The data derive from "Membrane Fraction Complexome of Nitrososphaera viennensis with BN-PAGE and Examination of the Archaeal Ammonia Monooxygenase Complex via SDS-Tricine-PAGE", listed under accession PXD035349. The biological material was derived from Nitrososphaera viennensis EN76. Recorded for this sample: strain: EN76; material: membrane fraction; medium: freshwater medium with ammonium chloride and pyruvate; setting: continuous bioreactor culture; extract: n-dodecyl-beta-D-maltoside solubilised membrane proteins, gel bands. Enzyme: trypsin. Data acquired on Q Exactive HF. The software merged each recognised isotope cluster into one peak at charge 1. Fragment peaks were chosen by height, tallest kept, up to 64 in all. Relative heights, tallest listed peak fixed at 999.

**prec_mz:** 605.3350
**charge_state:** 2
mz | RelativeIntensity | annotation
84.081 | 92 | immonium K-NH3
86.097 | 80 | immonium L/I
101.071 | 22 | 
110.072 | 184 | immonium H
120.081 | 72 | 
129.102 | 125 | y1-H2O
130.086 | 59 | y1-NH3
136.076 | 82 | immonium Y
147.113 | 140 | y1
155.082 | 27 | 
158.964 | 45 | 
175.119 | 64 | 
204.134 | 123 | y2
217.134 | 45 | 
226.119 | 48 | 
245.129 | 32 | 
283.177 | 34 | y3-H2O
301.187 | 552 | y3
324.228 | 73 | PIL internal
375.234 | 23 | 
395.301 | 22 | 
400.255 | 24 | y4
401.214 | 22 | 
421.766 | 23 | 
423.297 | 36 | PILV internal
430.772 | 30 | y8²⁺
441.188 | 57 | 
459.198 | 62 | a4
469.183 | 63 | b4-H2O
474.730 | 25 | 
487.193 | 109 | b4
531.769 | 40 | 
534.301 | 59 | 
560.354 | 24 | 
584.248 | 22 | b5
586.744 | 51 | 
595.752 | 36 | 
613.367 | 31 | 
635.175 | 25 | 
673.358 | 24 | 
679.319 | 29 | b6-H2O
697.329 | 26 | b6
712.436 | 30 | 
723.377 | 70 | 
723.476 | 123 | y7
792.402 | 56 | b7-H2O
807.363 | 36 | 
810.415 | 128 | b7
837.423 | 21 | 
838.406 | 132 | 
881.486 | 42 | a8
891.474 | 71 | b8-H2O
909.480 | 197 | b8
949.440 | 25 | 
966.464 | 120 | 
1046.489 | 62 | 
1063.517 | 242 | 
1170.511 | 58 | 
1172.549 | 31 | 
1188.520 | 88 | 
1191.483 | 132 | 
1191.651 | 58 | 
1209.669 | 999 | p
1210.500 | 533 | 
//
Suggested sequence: EGYHPILVPGK
ID confidence: near certain, 99%
Elemental formula: C57H88N14O15; Mass error: +0.1 ppm; Cleavages seen: 8 of 10; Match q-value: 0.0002; Taxon: Nitrososphaera viennensis